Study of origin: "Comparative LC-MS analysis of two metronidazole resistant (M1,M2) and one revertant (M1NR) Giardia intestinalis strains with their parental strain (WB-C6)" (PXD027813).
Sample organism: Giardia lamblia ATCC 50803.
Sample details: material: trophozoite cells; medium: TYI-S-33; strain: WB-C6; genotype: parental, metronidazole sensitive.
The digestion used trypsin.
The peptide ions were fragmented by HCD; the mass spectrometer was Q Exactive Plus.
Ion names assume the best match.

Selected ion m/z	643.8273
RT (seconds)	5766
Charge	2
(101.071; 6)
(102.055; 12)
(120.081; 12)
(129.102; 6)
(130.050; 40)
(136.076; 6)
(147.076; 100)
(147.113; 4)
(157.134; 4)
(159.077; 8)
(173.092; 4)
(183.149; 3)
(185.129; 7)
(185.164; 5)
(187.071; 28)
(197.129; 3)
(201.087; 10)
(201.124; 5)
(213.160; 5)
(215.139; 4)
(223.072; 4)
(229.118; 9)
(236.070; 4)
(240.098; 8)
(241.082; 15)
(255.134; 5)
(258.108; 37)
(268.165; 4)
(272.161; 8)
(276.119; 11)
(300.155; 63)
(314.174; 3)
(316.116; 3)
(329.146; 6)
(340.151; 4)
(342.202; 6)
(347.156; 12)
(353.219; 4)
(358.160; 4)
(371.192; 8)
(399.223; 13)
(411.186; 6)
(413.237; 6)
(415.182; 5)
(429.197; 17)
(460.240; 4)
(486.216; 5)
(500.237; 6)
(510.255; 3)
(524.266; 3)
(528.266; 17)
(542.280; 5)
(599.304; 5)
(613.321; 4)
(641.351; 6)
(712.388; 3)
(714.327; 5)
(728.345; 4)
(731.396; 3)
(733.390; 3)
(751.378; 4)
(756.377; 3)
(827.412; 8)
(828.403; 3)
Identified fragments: 147.076 -> y1, 300.155 -> b3, 130.050 -> y1-17, 258.108 -> y2-18, 187.071 -> b2, 429.197 -> EIDA internal, 528.266 -> b5, 399.223 -> b4, 102.055 -> imm. E, 347.156 -> y3, 276.119 -> y2, 201.087 -> AE internal, 229.118 -> VE internal, 827.412 -> b8, 371.192 -> DAIA internal, 159.077 -> a2, 272.161 -> a3, 185.129 -> AL internal, 641.351 -> b6, 413.237 -> ALVE internal, 342.202 -> LVE internal, 329.146 -> y3-18, 101.071 -> imm. Q, 201.124 -> VE-28 internal, 213.160 -> LV internal, 185.164 -> LV-28 internal, 460.240 -> y4, 173.092 -> AE-28 internal, 340.151 -> EID-18 internal, 358.160 -> EID internal, 157.134 -> AL-28 internal, 756.377 -> b7, 510.255 -> b5-18
Candidates: {"DALVEIDAIAEQ": "99%"}
Precursor mass error: -0.1 ppm; Protein: Translation initiation inhibitor (GL50803_00480, A8BH09); Location: 109-120; Taxon: Giardia intestinalis; Stretches of unproven order: D1-A2